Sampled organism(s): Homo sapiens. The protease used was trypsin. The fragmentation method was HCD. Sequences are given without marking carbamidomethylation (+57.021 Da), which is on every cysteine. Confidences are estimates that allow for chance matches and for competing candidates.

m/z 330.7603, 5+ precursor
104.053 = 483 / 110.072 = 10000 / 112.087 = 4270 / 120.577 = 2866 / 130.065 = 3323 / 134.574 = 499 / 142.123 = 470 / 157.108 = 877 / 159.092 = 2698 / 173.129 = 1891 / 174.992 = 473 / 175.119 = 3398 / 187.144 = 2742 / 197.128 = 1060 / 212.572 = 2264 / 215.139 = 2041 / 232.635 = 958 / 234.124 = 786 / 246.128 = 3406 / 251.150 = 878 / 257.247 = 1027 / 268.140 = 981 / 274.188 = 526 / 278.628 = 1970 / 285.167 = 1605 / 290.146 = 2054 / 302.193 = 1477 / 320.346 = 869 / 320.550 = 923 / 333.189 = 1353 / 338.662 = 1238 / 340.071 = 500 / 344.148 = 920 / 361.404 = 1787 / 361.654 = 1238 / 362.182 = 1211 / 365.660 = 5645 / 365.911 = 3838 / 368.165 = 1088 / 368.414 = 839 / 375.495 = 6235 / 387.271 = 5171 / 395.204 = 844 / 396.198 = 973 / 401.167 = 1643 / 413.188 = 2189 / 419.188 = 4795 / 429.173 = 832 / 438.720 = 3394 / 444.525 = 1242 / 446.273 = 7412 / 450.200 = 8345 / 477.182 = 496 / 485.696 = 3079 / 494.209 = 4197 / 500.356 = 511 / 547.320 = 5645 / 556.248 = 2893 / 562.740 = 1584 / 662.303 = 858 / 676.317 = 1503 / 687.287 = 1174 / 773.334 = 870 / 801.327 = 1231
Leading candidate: RQQLHWNMHEDR
Est. probability: 0.99
Also possible: n/a
Modified residues: none; Chemical formula: C69H104N26O20S; Precursor error: +0.6 ppm; Intensity explained: 42%; From protein: E3 ubiquitin-protein ligase SHPRH (SHPRH, Q149N8); Position in protein: 18-29; Protein's organism: Homo sapiens; Observed mass: 1648.765 Da
Peak assignments:
- imm. M, 104.053
- imm. H, 110.072
- imm. R-NH3, 112.087
- b2-NH3 2+, 134.574
- y1-H2O, 157.108
- imm. W, 159.092
- y1, 175.119
- b2-NH3, 268.140
- y4 2+, 278.628
- b2, 285.167
- y2, 290.146
- y5 2+, 344.148
- y8 3+, 375.495
- b3-NH3, 396.198
- y6 2+, 401.167
- y9 3+, 413.188
- y3, 419.188
- y7-NH3 2+, 485.696
- y7 2+, 494.209
- y4, 556.248
- y8 2+, 562.740
- y5, 687.287
- y6, 801.327